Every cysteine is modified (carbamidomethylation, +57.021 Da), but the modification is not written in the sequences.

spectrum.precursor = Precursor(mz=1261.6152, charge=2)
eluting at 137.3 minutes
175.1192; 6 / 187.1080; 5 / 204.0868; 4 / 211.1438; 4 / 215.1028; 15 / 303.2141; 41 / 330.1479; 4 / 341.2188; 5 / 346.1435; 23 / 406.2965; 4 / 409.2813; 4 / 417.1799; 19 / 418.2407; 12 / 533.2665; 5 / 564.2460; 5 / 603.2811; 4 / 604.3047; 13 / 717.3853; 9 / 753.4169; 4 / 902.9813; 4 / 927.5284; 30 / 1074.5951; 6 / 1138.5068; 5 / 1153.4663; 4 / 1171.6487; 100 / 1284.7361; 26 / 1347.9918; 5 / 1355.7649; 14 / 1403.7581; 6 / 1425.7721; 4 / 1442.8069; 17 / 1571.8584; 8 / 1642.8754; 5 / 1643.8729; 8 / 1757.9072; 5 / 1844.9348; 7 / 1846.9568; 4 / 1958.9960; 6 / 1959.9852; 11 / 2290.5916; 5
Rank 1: DVMAFNSDAESALPFPIIADDKR
Chance of being right: 99%
Lower-ranked matches: nothing close
Explained intensity: 87%
Fragment assignments:
* 175.1192 = y1
* 187.1080 = a2
* 211.1438 = int(LP)
* 215.1028 = b2
* 303.2141 = y2
* 346.1435 = b3
* 417.1799 = b4
* 418.2407 = y3
* 533.2665 = y4
* 564.2460 = b5
* 604.3047 = y5
* 717.3853 = y6
* 927.5284 = y8
* 1074.5951 = y9
* 1171.6487 = y10
* 1284.7361 = y11
* 1355.7649 = y12
* 1425.7721 = y13-NH3
* 1442.8069 = y13
* 1571.8584 = y14
* 1642.8754 = y15
* 1643.8729 = y15 iso1
* 1757.9072 = y16
* 1844.9348 = y17
* 1958.9960 = y18
* 1959.9852 = y18 iso1

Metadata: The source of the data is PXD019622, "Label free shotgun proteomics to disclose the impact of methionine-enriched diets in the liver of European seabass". Sample origin: Dicentrarchus labrax. Sample conditions: material: liver; time: 85 days of feeding. The protease here was trypsin. Tandem mass spectra were obtained on Q Exactive.